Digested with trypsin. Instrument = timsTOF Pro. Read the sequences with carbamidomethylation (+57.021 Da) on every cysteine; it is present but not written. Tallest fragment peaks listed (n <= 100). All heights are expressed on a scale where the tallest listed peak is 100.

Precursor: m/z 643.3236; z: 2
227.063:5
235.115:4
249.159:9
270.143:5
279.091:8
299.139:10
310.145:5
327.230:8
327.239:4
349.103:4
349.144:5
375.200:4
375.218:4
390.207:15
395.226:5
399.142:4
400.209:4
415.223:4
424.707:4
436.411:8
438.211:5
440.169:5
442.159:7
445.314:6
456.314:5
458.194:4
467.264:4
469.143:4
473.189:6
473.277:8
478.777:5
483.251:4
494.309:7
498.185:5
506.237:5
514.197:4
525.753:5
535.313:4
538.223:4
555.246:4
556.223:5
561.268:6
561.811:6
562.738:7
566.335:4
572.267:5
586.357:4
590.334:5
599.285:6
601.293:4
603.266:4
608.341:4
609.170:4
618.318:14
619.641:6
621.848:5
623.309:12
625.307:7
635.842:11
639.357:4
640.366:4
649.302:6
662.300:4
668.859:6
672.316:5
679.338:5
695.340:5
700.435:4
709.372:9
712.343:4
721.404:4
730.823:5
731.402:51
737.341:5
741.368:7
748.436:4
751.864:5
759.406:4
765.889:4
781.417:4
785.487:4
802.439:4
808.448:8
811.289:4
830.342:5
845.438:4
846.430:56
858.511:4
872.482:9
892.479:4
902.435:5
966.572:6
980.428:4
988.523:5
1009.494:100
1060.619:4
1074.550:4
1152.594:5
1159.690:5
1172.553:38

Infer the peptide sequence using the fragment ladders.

Neutral precursor mass: 1284.633 Da, from m/z 643.3236 at charge 2+.

y ions: C-terminus first, starting mass water plus a proton (19.018):
y 390.207: +371.189 = residues left unassigned
y 618.318: +228.111 = possibly D + L/I, or E + V, or M + P (order not shown)
y 731.402: +113.084 = L/I
y 846.430: +115.028 = D
y 1009.494: +163.064 = Y
y 1172.553: +163.059 = Y
From the last y ion to the whole peptide (MH+): 113.09 = L/I

Beginning at a proton (1.007), read the b ions from the N-terminus:
b 555.246: +554.239 = residues left unassigned
b 781.417: +226.171 = a gap consistent with L/I + L/I

Joining the ladders at b 781.417 and y 618.318: 113.09 = L/I
Joining the ladders at b 781.417 and y 390.207: 115.02 = D

Sequence with mass gaps: LYYDLLD[371.189]. Any L could be I.

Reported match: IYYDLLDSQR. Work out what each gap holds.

- SQR: calculated 371.192, observed 371.189
Total: 1284.635 Da calculated, 1284.633 Da from the precursor.

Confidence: 99%
Interpreted peaks: 249.159 = a(2), 390.207 = y(3), 442.159 = internal-YYD, 555.246 = b(4), 601.293 = y(5)-NH3, 618.318 = y(5), 731.402 = y(6), 781.417 = b(6), 846.430 = y(7), 1009.494 = y(8), 1172.553 = y(9)